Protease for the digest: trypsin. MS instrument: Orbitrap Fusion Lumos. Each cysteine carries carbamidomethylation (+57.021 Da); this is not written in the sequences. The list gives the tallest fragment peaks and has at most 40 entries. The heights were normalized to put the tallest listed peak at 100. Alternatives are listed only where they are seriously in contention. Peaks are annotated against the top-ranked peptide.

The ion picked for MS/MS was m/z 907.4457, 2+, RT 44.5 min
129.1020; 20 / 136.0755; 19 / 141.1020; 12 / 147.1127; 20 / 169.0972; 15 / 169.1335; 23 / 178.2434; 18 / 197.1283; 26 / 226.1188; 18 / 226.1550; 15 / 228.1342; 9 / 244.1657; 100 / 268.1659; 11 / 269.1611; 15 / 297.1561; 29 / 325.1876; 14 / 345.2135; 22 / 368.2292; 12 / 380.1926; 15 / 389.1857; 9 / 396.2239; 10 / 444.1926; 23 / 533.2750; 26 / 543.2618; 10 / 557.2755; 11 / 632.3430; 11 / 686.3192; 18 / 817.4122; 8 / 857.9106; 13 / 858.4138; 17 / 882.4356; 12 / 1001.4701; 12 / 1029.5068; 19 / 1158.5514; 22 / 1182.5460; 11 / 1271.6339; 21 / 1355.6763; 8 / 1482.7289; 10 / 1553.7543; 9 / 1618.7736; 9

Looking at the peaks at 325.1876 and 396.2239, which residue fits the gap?
The gap equals 71.0363 and corresponds to alanine (A), which has a residue mass of 71.0371.

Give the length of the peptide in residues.
Peptide length = 17 residues.

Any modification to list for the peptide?
Yes. Modification list: oxidation on M6.

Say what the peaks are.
[(147.1127, "y1"), (244.1657, "y2"), (345.2135, "y3"), (533.2750, "y5"), (632.3430, "y6"), (882.4356, "y8"), (1029.5068, "y9"), (1158.5514, "y10"), (1271.6339, "y11"), (857.9106, "y16++"), (197.1283, "b2"), (268.1659, "b3"), (325.1876, "b4"), (396.2239, "b5"), (543.2618, "b6"), (1182.5460, "b11"), (129.1020, "y1-H2O"), (226.1550, "y2-H2O"), (1482.7289, "y14-CH4SO"), (1001.4701, "b10-H2O"), (169.1335, "a2"), (368.2292, "a5"), (141.1020, "internal PA-CO"), (169.0972, "internal PA"), (226.1188, "internal PAG"), (297.1561, "internal PAGA"), (389.1857, "internal GAM[Oxidation]L"), (444.1926, "internal PAGAM[Oxidation]"), (557.2755, "internal PAGAM[Oxidation]L"), (136.0755, "imm. Y"), (858.4138, "y16++ iso1")]

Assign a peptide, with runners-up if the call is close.
VPAGAM[Oxidation]LEFSYVGMTPK
Match probability: 0.99